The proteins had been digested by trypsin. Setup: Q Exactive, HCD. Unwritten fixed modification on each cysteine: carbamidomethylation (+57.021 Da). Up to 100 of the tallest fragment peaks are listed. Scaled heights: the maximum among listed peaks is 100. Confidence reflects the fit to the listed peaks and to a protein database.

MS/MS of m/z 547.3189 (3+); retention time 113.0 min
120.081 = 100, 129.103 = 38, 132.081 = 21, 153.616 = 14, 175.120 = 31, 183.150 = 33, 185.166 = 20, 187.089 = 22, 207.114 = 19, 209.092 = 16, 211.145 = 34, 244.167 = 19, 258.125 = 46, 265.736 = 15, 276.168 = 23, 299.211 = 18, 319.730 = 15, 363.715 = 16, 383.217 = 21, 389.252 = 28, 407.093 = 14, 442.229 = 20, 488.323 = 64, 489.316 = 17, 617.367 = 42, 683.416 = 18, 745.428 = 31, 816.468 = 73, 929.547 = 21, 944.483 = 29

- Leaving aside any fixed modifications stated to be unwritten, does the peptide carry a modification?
  No reportable modification.

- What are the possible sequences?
  IGGVGIDVIAQEVLTR (almost certain)

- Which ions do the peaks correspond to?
  175.120 y1+, 276.168 y2+, 389.252 y3+, 442.229 internal IAQE, 488.323 y4+, 617.367 y5+, 745.428 y6+, 816.468 y7+, 929.547 y8+

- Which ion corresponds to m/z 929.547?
  The ion at m/z 929.547 is y8+, corresponding to the last 8 residues (IAQEVLTR), charge 1+.